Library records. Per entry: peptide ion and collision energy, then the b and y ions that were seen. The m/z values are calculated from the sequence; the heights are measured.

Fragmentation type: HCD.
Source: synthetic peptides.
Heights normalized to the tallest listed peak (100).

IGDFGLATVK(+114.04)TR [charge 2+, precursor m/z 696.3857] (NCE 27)
171.113=4 [b2],175.119=6 [y1],276.167=8 [y2],286.140=26 [b3],433.208=9 [b4],480.285=3 [y8++],490.230=22 [b5],518.305=22 [y3],553.819=8 [y9++],603.314=13 [b6]
611.333=6 [y10++],617.373=20 [y4],639.844=15 [y11++],674.351=9 [b7],718.421=60 [y5],775.398=2 [b8],789.458=100 [y6],874.467=1 [b9],902.542=26 [y7],959.563=58 [y8]
1106.632=10 [y9],1116.605=3 [b10],1221.659=5 [y10],1278.680=8 [y11]

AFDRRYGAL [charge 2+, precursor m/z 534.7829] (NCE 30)
132.102=10 [y1],203.139=7 [y2],219.113=5 [b2],323.675=7 [b5++],368.217=100 [y6++],405.206=3 [b6++],423.224=2 [y4],425.730=5 [y7++],469.236=5 [b8++],490.241=2 [b4]
499.264=2 [y8++],579.325=3 [y5],646.342=3 [b5]

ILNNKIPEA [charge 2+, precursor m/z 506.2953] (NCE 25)
219.098=3 [y2],227.175=48 [b2],316.150=100 [y3],341.218=7 [b3],393.211=4 [y7++],397.250=4 [b7++],429.234=5 [y4],449.753=13 [y8++],455.261=3 [b4],461.771=15 [b8++]
557.329=6 [y5],583.356=26 [b5],671.372=13 [y6],696.440=83 [b6],785.415=83 [y7],793.493=3 [b7],898.499=19 [y8],922.536=7 [b8]

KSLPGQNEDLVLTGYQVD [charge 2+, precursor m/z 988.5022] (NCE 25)
134.045=12 [y1],216.134=4 [b2],233.113=9 [y2],329.218=45 [b3],361.172=52 [y3],524.235=13 [y4],541.777=5 [b10++],581.257=16 [y5],591.312=16 [b11++],611.351=10 [b6]
647.854=16 [b12++],682.304=55 [y6],698.378=29 [b13++],725.394=7 [b7],726.888=25 [b14++],795.388=69 [y7],808.420=43 [b15++],854.437=14 [b8],872.449=78 [b16++],894.457=10 [y8]
921.983=95 [b17++],969.464=11 [b9],1007.541=3 [y9],1082.548=29 [b10],1181.616=100 [b11],1294.700=72 [b12],1395.748=32 [b13],1452.769=9 [b14],1615.833=5 [b15]

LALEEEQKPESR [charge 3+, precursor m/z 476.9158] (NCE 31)
175.119=5 [y1],185.128=59 [b2],244.627=3 [y4++],262.151=35 [y2],298.213=3 [b3],308.674=2 [y5++],372.704=4 [y6++],391.194=4 [y3],437.225=6 [y7++],488.246=94 [y4]
501.746=37 [y8++],566.267=54 [y9++],616.341=23 [y5],622.810=100 [y10++],658.328=67 [y11++],744.400=16 [y6],873.442=11 [y7],1002.485=13 [y8],1131.528=6 [y9]

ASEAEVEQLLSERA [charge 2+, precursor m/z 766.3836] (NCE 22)
246.156=18 [y2],288.119=19 [b3],359.156=16 [b4],462.231=100 [y4],488.199=25 [b5],575.315=36 [y5],587.267=30 [b6],688.399=21 [y6],721.860=47 [b13++],816.457=20 [y7]
844.368=13 [b8],945.500=56 [y8],957.452=28 [b9],1044.568=27 [y9],1070.536=34 [b10],1173.611=18 [y10]

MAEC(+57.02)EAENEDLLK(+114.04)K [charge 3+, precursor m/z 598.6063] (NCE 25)
147.113=21 [y1],203.085=52 [b2],308.213=4 [y4++],332.127=18 [b3],389.251=50 [y2],430.248=7 [y6++],487.269=21 [y7++],492.158=14 [b4],502.335=85 [y3],551.791=5 [y8++]
587.309=20 [y9++],615.419=57 [y4],621.201=43 [b5],651.830=5 [y10++],692.238=47 [b6],730.446=100 [y5],731.846=42 [y11++],796.367=72 [y12++],821.280=38 [b7],831.886=88 [y13++]
859.488=35 [y6],935.323=17 [b8],973.531=37 [y7],1064.366=5 [b9],1102.574=14 [y8],1173.611=9 [y9],1179.393=23 [b10],1292.477=5 [b11]

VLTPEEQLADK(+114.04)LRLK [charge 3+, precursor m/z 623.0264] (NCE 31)
147.113=3 [y1],213.160=34 [b2],260.197=2 [y2],314.207=8 [b3],386.264=3 [y5++],416.298=3 [y3],443.777=2 [y6++],479.296=2 [y7++],529.382=4 [y4],599.867=2 [y9++]
664.388=10 [y10++],728.910=12 [y11++],771.520=7 [y5],777.436=100 [y12++],827.960=69 [y13++],884.502=9 [y14++],886.547=6 [y6],957.584=11 [y7],1070.668=5 [y8],1198.727=2 [y9]
1327.769=2 [y10]

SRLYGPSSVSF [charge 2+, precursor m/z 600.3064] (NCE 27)
166.086=44 [y1],244.140=2 [b2],253.118=92 [y2],337.685=3 [b6++],352.187=2 [y3],357.224=3 [b3],381.201=1 [b7++],424.717=10 [b8++],474.251=3 [b9++],517.767=22 [b10++]
520.288=14 [b4],577.309=11 [b5],623.304=3 [y6],674.362=2 [b6],680.325=4 [y7],761.394=14 [b7],848.426=45 [b8],947.495=100 [b9],1034.526=26 [b10]

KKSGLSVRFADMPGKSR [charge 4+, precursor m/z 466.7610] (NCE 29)
129.102=100 [b2++],175.119=27 [y1],257.197=5 [b2],262.151=11 [y2],272.664=73 [y5++],338.184=54 [y6++],390.246=5 [y3],397.228=11 [b11+++],447.267=30 [y4],488.598=3 [y13+++]
507.605=3 [y14+++],536.616=49 [y15+++],544.320=59 [y5],579.314=73 [y16+++],595.338=89 [b11++],660.858=32 [b12++],675.361=8 [y6],675.851=14 [y12++],760.904=8 [y14++],804.420=16 [y15++]

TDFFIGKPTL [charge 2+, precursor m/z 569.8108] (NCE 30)
132.102=6 [y1],217.082=91 [b2],233.150=4 [y2],330.202=100 [y3],364.150=88 [b3],388.239=4 [y7++],458.297=13 [y4],461.773=4 [y8++],511.219=25 [b4],515.319=94 [y5]
624.303=5 [b5],628.403=93 [y6],681.324=2 [b6],775.471=52 [y7],906.472=2 [b8],922.540=21 [y8],1007.520=3 [b9],1037.567=3 [y9]

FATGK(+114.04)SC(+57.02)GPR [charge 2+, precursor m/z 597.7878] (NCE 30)
219.113=46 [b2],272.172=7 [y2],320.160=13 [b3],329.193=15 [y3],409.701=8 [y6++],438.211=17 [y7++],488.735=100 [y8++],489.224=43 [y4],524.254=26 [y9++],576.256=64 [y5]
619.320=9 [b5],818.394=15 [y6],875.415=61 [y7],976.463=68 [y8],1047.500=9 [y9]

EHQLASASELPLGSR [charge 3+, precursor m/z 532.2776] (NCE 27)
265.158=33 [y5++],267.109=2 [b2],319.172=8 [y3],321.700=5 [y6++],369.182=2 [b7++],395.167=3 [b3],412.698=2 [b8++],432.257=7 [y4],477.220=3 [b9++],508.251=3 [b4]
529.309=100 [y5],579.289=7 [b5],642.393=11 [y6],666.321=4 [b6],737.358=7 [b7],771.436=5 [y7],824.390=4 [b8],858.468=3 [y8],953.432=21 [b9],1066.516=5 [b10]